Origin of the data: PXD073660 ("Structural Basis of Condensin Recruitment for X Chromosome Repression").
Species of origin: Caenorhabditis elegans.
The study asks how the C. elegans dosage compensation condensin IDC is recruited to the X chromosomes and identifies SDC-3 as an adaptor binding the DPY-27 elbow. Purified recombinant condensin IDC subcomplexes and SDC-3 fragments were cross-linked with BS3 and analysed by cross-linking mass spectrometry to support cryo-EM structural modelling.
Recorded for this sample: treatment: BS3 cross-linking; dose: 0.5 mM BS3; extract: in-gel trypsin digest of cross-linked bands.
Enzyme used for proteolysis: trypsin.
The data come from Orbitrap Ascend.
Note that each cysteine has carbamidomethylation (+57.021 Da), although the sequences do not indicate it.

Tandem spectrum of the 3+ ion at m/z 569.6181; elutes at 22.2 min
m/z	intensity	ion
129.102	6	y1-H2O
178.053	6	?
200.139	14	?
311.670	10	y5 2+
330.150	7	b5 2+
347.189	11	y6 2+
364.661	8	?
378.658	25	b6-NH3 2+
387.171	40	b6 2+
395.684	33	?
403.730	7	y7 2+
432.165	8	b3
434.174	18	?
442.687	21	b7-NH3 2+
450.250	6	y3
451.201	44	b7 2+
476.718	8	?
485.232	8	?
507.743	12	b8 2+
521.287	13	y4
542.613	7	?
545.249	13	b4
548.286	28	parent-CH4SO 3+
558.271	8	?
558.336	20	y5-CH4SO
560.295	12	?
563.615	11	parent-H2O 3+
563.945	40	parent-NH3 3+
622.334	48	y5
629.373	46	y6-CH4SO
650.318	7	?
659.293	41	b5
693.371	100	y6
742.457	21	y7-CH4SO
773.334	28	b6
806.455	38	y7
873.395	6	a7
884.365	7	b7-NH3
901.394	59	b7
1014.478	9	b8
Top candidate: CRDLNNQLATAM[Oxidation]RK
Probability: 0.99
Chemical formula: C67H119N25O23S2; Calculated monoisotopic mass: 1705.8352 Da; Bonds covered: 9 of 13; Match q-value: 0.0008; Protein match: Mitotic chromosome and X-chromosome-associated protein mix-1 (mix-1, Q09591); Protein positions: 727-740; Organism: Caenorhabditis elegans; Neutral mass: 1705.832 Da; Stretches of unproven order: C1-D3, M12-K14